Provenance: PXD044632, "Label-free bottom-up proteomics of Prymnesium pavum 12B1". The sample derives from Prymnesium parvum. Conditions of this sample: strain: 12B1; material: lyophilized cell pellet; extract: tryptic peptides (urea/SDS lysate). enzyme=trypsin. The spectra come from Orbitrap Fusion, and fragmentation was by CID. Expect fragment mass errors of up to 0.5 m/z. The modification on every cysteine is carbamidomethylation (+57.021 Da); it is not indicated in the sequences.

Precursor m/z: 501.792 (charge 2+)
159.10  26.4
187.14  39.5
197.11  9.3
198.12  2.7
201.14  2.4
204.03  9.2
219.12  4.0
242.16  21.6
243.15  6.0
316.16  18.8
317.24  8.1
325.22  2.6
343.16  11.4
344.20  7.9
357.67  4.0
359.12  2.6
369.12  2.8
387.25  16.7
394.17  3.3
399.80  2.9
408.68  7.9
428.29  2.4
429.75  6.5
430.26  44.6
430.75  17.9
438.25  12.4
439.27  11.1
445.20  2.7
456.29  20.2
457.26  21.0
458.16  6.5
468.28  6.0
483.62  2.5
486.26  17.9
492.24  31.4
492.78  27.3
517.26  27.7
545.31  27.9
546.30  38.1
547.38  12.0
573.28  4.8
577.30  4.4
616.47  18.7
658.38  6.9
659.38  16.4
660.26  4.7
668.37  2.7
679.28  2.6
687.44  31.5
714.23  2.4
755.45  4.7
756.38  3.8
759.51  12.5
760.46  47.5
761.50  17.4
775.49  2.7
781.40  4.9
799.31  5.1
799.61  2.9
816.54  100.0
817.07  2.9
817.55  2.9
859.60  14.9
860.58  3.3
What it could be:
  SVEAVSILGK (prob. 0.99)
Mods: none; Elemental formula: C44H79N11O15; Theoretical neutral mass: 1001.5757 Da; Matched intensity: 51%; Protein: Adenylosuccinate lyase (AB1Y20_004926, A0AB34IXG3); Protein positions: 200-209; Organism: Prymnesium parvum; Observed mass: 1001.569 Da; Residues the ladder does not order: S1-V2, G9-K10
Fragment matches:
159.10  26.4 "a2"
187.14  39.5 "b2"
197.11  9.3 "?"
198.12  2.7 "?"
201.14  2.4 "?"
204.03  9.2 "y2"
219.12  4.0 "?"
242.16  21.6 "?"
243.15  6.0 "?"
316.16  18.8 "b3"
317.24  8.1 "y3"
325.22  2.6 "?"
343.16  11.4 "?"
344.20  7.9 "?"
357.67  4.0 "?"
359.12  2.6 "a4"
369.12  2.8 "b4-H2O"
387.25  16.7 "b4"
394.17  3.3 "?"
399.80  2.9 "?"
408.68  7.9 "?"
428.29  2.4 "?"
429.75  6.5 "?"
430.26  44.6 "y4"
430.75  17.9 "?"
438.25  12.4 "?"
439.27  11.1 "?"
445.20  2.7 "?"
456.29  20.2 "?"
457.26  21.0 "?"
458.16  6.5 "?"
468.28  6.0 "b5-H2O"
483.62  2.5 "?"
486.26  17.9 "b5"
492.24  31.4 "?"
492.78  27.3 "precursor-H2O++"
517.26  27.7 "y5"
545.31  27.9 "a6"
546.30  38.1 "?"
547.38  12.0 "?"
573.28  4.8 "b6"
577.30  4.4 "?"
616.47  18.7 "y6"
658.38  6.9 "a7"
659.38  16.4 "?"
660.26  4.7 "?"
668.37  2.7 "b7-H2O"
679.28  2.6 "?"
687.44  31.5 "y7"
714.23  2.4 "?"
755.45  4.7 "?"
756.38  3.8 "?"
759.51  12.5 "?"
760.46  47.5 "?"
761.50  17.4 "?"
775.49  2.7 "?"
781.40  4.9 "b8-H2O"
799.31  5.1 "?"
799.61  2.9 "?"
816.54  100.0 "y8"
817.07  2.9 "?"
817.55  2.9 "?"
859.60  14.9 "?"
860.58  3.3 "?"